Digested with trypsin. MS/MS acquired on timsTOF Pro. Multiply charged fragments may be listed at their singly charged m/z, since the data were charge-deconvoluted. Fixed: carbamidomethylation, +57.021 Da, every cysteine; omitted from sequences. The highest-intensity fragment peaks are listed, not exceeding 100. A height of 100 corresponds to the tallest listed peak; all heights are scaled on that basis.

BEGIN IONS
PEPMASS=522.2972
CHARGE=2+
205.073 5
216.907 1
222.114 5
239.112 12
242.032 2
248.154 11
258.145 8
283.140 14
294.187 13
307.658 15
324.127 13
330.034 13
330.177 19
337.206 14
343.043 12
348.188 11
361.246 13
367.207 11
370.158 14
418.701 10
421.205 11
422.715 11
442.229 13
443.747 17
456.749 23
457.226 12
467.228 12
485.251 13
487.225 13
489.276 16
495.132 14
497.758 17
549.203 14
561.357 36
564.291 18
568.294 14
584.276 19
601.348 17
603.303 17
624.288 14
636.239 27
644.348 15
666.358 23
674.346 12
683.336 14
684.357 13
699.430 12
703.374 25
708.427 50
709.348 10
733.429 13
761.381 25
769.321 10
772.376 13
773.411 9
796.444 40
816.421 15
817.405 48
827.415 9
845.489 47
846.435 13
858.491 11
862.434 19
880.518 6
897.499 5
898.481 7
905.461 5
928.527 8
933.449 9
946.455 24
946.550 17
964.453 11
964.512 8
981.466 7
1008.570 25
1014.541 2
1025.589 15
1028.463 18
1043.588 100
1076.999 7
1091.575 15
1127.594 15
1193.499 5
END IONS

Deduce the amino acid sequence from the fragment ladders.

The neutral mass calculated from the precursor m/z 522.2972 and charge 2+ is 1042.580 Da.

y series, C-terminal end first, starting from the mass of water plus a proton (19.018):
y? 361.246: +342.228 = an unread stretch
y? 561.357: +200.111 = perhaps L/I + S, or T + V (order unknown)
y? 708.427: +147.070 = F
y? 845.489: +137.062 = H
y? 946.550: +101.061 = T
Delta (MH+ - last y): 97.04 = P

The b ladder begins at 1.007 (a proton) and is read from the N-terminus:
b? 584.276: +583.269 = an unread stretch
b? 796.444: +212.168 = perhaps L/I + V (order unknown)
b? 897.499: +101.055 = T
End of the b ladder to MH+ - H2O: 128.08 = K

The complement of y 561.357 lies 101.04 from b 584.276: T
The complement of y 361.246 lies 99.07 from b 584.276: V
The complement of y 361.246 lies 113.10 from b 796.444: L/I

Calculated mass 1042.581 Da; matched peptide PTHFTVLTK. The mass differences alone cannot distinguish L from I.

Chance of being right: 0.99
Peak annotations: y3 361.246; y5 561.357; b5 584.276; y6 708.427; b7 796.444; y7 845.489; b8 897.499; y8-H2O 928.527; y8 946.550; precursor 1043.588